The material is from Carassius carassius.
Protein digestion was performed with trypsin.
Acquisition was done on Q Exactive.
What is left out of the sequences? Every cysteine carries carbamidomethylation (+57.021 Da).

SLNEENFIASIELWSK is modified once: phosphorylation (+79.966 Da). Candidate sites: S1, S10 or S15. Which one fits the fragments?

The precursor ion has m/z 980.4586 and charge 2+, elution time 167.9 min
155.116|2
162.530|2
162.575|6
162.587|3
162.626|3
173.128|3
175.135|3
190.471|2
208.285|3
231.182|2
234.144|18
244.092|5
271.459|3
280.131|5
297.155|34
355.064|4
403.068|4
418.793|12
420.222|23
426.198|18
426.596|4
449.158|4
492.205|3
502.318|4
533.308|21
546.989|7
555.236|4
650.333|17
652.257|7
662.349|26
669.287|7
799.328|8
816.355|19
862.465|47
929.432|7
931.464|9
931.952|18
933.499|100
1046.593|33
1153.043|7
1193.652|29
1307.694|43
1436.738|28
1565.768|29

y7 at 862.465, y8 at 933.499 and y11 at 1307.694 can be matched with the modification on S1, but not with it on S10. The evidence from y7 at 862.465, y8 at 933.499 and y11 at 1307.694 fits S1 and not S15. S1 is the site: S[Phospho]LNEENFIASIELWSK.

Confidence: 0.99
Identified fragments: y2 234.144, int NE 244.092, b3-H3PO4 297.155, y3 420.222, b4-H3PO4 426.198, y4 533.308, b5-H3PO4 555.236, y5 662.349, b6-H3PO4 669.287, b7-H3PO4 816.355, y7 862.465, b8-H3PO4 929.432, prec-H3PO4++ 931.464, y8 933.499, y9 1046.593, y10 1193.652, y11 1307.694, y12 1436.738, y13 1565.768